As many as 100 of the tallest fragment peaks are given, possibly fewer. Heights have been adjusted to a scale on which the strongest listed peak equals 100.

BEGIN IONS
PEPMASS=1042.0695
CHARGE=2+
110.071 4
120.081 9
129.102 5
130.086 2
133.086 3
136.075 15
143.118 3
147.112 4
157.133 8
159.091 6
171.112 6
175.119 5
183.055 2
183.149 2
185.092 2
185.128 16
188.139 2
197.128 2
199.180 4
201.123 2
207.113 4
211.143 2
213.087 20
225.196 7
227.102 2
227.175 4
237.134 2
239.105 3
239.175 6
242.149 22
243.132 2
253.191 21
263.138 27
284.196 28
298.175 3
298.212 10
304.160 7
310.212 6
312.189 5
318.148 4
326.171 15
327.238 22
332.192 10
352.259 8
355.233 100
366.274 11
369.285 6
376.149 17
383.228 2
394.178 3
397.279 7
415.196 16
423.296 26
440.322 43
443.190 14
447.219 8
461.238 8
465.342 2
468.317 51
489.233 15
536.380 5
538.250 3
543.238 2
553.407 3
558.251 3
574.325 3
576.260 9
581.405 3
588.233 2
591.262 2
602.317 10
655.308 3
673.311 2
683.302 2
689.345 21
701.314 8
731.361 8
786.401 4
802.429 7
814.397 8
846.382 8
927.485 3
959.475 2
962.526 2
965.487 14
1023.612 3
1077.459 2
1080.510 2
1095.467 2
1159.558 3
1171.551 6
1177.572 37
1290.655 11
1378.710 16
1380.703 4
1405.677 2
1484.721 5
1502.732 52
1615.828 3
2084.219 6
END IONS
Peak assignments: y1 at 147.112 | y3 at 332.192 | y4 at 447.219 | y5 at 576.260 | y6 at 689.345 | y7 at 802.429 | y8 at 965.487 | y9 at 1080.510 | y10 at 1177.572 | y11 at 1290.655 | y12 at 1405.677 | y13 at 1502.732 | y14 at 1615.828 | b2 at 185.128 | b3 at 298.212 | b4 at 355.233 | b5 at 468.317 | b6 at 581.405 | y1-H2O at 129.102 | y1-NH3 at 130.086 | y5-H2O at 558.251 | y10-H2O at 1159.558 | y13-H2O at 1484.721 | a2 at 157.133 | a4 at 327.238 | a5 at 440.322 | a6 at 553.407 | int. IG-CO at 143.118 | int. IG at 171.112 | int. IP-CO at 183.149 | int. PD-CO at 185.092 | int. LI-CO at 199.180 | int. IP at 211.143 | int. PD at 213.087 | int. LI at 227.175 | int. LE at 243.132 | int. LIG at 284.196 | int. IPD at 326.171 | int. PDY at 376.149 | int. LIGL at 397.279 | int. IPDY at 489.233 | int. PDIPD at 538.250 | int. PDYIL at 602.317 | int. PDIPDY at 701.314 | int. PDYILE at 731.361 | imm. Y at 136.075
Leading candidate: ALIGLIPDIPDYILEDGQK (confidence 99%)
PTMs: none
Precursor error: -0.2 ppm
Intensity explained: 65%
Bonds covered: 16 of 18
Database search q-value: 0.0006
Observed mass: 2082.124 Da
Order taken from the database: A1-L2, G17-Q18

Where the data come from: Species listed for the study: Spodoptera frugiperda and Trichoplusia ni. Sample details: strain: Sf21; material: cells; extract: tryptic peptides, high pH reversed-phase prefractionated; method: MaxQuant Andromeda peak list, HCD FTMS. Enzyme: trypsin. Charge deconvolution was applied to those fragments whose charge was readable.